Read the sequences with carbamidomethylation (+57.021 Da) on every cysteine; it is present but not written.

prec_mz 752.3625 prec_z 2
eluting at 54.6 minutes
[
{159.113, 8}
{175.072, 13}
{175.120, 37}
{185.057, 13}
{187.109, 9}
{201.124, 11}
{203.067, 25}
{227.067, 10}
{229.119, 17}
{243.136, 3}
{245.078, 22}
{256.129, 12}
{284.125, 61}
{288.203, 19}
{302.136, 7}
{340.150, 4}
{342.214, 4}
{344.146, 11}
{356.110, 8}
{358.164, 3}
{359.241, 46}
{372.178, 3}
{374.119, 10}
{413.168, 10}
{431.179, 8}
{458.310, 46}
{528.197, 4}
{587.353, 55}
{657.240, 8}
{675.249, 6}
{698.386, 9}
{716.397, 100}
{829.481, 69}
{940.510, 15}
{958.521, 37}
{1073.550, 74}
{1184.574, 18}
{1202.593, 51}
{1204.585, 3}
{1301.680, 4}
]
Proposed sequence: DSVEDEIEEVALR, 99%
Modifications: none
Chemical formula: C62H102N16O27
Calculated monoisotopic mass: 1502.7100 Da
Share of listed intensity explained: 98%
Cleavages seen: 11 of 12
Observed mass: 1502.710 Da
Residues whose order the peaks leave open: D1-S2
Peak assignments:
[
{159.113, 8} (int SV-CO)
{175.072, 13} (a2)
{175.120, 37} (y1)
{185.057, 13} (b2-H2O)
{187.109, 9} (int SV)
{201.124, 11} (int VE-CO)
{203.067, 25} (b2)
{227.067, 10} (int ED-H2O)
{229.119, 17} (int VE)
{243.136, 3} (int EI)
{245.078, 22} (int ED)
{256.129, 12} (n/a)
{284.125, 61} (b3-H2O)
{288.203, 19} (y2)
{302.136, 7} (b3)
{340.150, 4} (int DEI-H2O)
{342.214, 4} (y3-NH3)
{344.146, 11} (int VED)
{356.110, 8} (int EDE-H2O)
{358.164, 3} (int DEI)
{359.241, 46} (y3)
{372.178, 3} (int EIE)
{374.119, 10} (int EDE)
{413.168, 10} (b4-H2O)
{431.179, 8} (b4)
{458.310, 46} (y4)
{528.197, 4} (b5-H2O)
{587.353, 55} (y5)
{657.240, 8} (b6-H2O)
{675.249, 6} (b6)
{698.386, 9} (y6-H2O)
{716.397, 100} (y6)
{829.481, 69} (y7)
{940.510, 15} (y8-H2O)
{958.521, 37} (y8)
{1073.550, 74} (y9)
{1184.574, 18} (y10-H2O)
{1202.593, 51} (y10)
{1204.585, 3} (n/a)
{1301.680, 4} (n/a)
]

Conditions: Species sampled: Homo sapiens. Fragmentation mode: HCD.